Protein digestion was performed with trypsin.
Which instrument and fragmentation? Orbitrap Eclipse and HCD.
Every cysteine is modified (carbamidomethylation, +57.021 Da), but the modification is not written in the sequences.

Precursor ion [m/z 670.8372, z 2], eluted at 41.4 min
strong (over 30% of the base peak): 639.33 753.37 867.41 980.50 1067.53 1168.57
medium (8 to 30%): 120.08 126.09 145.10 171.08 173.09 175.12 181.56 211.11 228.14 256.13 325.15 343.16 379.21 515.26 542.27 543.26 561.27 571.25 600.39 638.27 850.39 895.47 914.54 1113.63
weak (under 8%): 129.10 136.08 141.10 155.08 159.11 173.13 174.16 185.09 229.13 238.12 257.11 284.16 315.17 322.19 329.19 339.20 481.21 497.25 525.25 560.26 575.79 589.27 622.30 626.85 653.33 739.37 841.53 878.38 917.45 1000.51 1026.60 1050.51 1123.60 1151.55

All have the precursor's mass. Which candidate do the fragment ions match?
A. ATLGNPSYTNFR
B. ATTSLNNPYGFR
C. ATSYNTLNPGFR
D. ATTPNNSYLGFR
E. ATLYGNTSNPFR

Option B, ATTSLNNPYGFR. b and y ion matches: 4 for A, 11 for B, 6 for C, 6 for D and 4 for E.

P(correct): 0.99
Peak assignments: immonium F 120.08, immonium Y 136.08, a2 145.10, b2-18 155.08, b2 173.09, y1 175.12, int(LN) 228.14, b3-18 256.13, int(SLN) 315.17, y2 322.19, b4-18 343.16, y3 379.21, y4-17 525.25, y4 542.27, y10-18^2+ 575.79, y5-17 622.30, y5 639.33, y6 753.37, y7-17 850.39, y7 867.41, y8 980.50, y9-17 1050.51, y9 1067.53, y10-17 1151.55, y10 1168.57